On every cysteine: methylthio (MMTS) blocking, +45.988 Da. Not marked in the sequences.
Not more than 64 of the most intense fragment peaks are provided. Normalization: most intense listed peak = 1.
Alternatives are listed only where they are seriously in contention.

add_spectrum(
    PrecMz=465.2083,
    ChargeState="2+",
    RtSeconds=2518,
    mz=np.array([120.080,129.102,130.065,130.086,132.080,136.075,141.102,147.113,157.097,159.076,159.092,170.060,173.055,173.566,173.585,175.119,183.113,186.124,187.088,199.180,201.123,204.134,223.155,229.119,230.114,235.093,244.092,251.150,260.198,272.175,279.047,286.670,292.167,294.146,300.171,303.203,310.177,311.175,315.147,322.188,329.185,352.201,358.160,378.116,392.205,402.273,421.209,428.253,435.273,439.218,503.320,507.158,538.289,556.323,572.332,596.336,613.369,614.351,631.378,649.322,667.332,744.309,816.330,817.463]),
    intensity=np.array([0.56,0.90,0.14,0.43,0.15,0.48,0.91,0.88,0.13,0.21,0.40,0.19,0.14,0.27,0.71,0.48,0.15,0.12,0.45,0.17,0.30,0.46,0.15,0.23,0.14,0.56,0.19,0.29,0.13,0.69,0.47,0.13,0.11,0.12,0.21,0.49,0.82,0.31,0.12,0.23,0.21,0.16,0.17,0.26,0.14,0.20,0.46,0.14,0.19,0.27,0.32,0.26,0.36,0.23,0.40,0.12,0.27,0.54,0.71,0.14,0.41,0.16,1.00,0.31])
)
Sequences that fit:
#1 ICEVEYK (99%)
PTMs: only the fixed ones
Formula: C40H64N8O13S2
Precursor mass error: -1.5 ppm
Backbone bonds with an ion: 6 of 6
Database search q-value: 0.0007
Protein's organism: Mus musculus
Observed mass: 928.402 Da
Order not shown by the fragments: none
Peak labels:
y1-H2O 129.102
y1-NH3 130.086
Imm-Y 136.075
y1 147.113
a2 235.093
y2-H2O 292.167
y2 310.177
int(EVE) 358.160
int(CEV) 378.116
y3-H2O 421.209
y3 439.218
int(CEVE) 507.158
y4 538.289
y5-H2O 649.322
y5 667.332
y6 816.330

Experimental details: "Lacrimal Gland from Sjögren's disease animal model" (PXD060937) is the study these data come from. Derived from Mus musculus. Sample conditions: material: lacrimal gland; strain: NOR/LtJ (NOD-derived); health: Sjögren's disease model (dry eye); time: 38 weeks of age; extract: urea lysate, S-Trap tryptic digest. Cleavage enzyme: trypsin. How were the spectra acquired? On Orbitrap Fusion ETD, using HCD.